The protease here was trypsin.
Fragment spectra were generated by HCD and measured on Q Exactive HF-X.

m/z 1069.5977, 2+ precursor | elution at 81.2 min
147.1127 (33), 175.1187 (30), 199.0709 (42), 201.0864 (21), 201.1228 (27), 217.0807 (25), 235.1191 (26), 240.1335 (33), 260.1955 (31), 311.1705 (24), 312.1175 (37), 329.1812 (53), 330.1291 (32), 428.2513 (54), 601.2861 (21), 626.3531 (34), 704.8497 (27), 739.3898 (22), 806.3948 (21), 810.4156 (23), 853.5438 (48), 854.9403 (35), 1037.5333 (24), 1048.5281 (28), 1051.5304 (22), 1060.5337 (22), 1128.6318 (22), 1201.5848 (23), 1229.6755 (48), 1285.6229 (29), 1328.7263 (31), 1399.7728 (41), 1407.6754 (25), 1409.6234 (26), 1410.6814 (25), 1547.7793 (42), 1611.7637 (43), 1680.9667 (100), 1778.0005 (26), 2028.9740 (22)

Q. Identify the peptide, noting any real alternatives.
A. [Acetyl]-ASEKPLAAVTCTAPVNIAVIK (confidence 99%)

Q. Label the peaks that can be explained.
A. y1 = 147.1127; b2 = 201.0864; y2 = 260.1955; int. PVN = 311.1705; b3-H2O = 312.1175; b3 = 330.1291; b7 = 739.3898; b8 = 810.4156; y8 = 853.5438; b17++ = 854.9403; y11 = 1128.6318; y12 = 1229.6755; b13 = 1285.6229; y13 = 1328.7263; y14 = 1399.7728; y17 = 1680.9667